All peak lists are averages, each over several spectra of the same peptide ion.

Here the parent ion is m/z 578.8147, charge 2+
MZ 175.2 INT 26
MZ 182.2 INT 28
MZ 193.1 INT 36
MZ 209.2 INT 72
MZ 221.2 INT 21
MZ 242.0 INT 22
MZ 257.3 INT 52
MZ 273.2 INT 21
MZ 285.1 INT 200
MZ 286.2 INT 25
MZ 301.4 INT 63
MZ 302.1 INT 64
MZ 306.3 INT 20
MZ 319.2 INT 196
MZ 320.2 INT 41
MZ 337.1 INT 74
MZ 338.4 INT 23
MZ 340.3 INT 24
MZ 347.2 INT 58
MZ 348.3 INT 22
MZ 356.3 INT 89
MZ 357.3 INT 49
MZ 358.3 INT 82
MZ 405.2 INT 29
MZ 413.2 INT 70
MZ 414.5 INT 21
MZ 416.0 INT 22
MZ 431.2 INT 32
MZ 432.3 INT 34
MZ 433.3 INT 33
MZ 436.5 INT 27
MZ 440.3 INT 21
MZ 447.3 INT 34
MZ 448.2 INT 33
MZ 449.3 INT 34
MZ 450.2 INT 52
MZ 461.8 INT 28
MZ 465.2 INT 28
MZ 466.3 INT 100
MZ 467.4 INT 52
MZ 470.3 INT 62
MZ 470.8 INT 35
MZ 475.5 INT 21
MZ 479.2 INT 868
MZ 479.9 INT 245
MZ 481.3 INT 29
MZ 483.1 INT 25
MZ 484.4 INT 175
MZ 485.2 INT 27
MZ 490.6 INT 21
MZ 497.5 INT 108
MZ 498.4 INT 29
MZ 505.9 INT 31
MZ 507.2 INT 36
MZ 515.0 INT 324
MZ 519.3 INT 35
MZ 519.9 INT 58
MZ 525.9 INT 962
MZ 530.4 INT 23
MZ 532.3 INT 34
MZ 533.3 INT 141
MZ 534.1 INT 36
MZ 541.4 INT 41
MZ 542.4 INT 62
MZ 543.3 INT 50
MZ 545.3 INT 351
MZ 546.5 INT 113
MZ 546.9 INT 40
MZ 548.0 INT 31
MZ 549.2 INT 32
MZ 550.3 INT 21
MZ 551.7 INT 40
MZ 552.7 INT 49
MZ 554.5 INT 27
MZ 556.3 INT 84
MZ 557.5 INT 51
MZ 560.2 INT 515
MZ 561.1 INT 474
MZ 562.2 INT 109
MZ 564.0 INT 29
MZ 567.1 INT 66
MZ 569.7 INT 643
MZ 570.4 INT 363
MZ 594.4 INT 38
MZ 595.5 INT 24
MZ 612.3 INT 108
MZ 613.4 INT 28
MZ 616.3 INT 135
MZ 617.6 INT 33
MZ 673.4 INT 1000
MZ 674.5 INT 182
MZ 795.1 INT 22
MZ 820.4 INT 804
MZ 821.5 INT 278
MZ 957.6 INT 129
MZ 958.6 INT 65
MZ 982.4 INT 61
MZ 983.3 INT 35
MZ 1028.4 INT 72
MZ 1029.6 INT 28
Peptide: KAHFGAPSSVR
Confidence: 0.99
Next best: none found
Mods: none | Calculated mass: 1155.6149 Da | From protein: Large ribosomal subunit protein uL24 (rpl26, P78946) | Taxon: Schizosaccharomyces pombe | Order not fixed by the main ion series: S8-V10
Explained peaks:
ion	m/z
y1	175.2
b2-H2O	182.2
b3-H2O	319.2
y4-NH3	431.2
y4	448.2
b4-H2O	466.3
y9++	479.2
b4	484.4
b4 M+1	485.2
y10++	515.0
y5	545.3
prec-H2O++	569.7
b6-H2O	594.4
b6	612.3
b6 M+1	613.4
y6	616.3
y7	673.4
y7 M+1	674.5
y8	820.4
y8 M+1	821.5
y9	957.6
y9 M+1	958.6

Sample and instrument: Source organism: Schizosaccharomyces pombe. Peptides were fragmented with CID. Low-resolution MS/MS; allow 0.5 m/z on fragment masses.